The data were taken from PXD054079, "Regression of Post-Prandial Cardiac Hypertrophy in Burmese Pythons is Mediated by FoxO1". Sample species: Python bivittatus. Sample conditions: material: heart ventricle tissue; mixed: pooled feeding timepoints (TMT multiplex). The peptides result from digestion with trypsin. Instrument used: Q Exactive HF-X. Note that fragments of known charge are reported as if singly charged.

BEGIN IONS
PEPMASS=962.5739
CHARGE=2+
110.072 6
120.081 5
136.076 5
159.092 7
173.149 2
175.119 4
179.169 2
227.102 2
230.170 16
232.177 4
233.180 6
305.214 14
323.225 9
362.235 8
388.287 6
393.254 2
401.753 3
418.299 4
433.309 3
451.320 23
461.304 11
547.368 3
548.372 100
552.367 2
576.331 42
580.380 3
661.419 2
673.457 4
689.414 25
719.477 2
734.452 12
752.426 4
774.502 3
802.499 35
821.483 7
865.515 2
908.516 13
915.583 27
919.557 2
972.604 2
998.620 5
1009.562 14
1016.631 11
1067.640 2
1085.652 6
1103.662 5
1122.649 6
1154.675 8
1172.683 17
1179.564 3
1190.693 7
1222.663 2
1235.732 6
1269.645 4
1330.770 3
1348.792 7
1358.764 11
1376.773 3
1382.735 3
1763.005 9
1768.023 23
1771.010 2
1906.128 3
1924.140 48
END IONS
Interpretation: [+304.2071]-GVDILLTSSWPK[+304.2071]
Est. probability: 0.99
PTMs: a TMTpro tag on the N-terminus and a TMTpro tag on K12
Mass error: +0.3 ppm
Bonds covered: 11 of 11
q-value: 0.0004
From protein: CWF19-like protein 1 (CWF19L1, A0A9F2WCM5)
Protein's organism: Python bivittatus
Measured neutral mass: 1923.133 Da
Peak annotations:
mz,ion
548.372,y2
1924.140,parent
576.331,b3
802.499,b5
915.583,b6
689.414,b4
451.320,y1
1172.683,b9-H2O
1009.562,y6
305.214,intact tag
908.516,y5
734.452,y3
461.304,b2
1358.764,b10-H2O
1016.631,b7
362.235,b1
821.483,y4
1190.693,b9
159.092,imm W
1235.732,y8
1085.652,b8-H2O
1122.649,y7
1103.662,b8
998.620,b7-H2O
433.309,a2
774.502,a5
1376.773,b10
661.419,a4